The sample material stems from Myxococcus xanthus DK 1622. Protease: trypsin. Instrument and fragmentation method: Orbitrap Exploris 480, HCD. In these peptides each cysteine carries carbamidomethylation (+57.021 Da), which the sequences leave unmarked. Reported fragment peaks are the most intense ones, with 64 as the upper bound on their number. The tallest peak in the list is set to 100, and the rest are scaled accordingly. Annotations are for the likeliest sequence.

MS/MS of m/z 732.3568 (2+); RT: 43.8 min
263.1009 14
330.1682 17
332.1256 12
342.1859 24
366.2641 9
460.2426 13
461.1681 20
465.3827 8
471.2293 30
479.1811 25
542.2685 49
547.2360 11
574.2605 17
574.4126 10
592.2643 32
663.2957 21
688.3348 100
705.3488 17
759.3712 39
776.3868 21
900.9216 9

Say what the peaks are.
263.1009 (b2); 330.1682 (internal SEL); 332.1256 (b3-H2O); 342.1859 (internal PML); 460.2426 (y4); 461.1681 (b4-H2O); 471.2293 (internal PMLE); 479.1811 (b4); 542.2685 (internal PMLEA); 574.2605 (b5-H2O); 592.2643 (b5); 688.3348 (y6); 705.3488 (b6); 759.3712 (y7); 776.3868 (b7)

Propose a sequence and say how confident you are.
DFSELLAPMLEAQ, 99%

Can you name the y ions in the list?
y4, y6 and y7.

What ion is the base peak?
m/z 688.3348 represents y6, namely the last 6 residues (PMLEAQ), charge 1+.

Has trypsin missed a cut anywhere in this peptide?
No, none.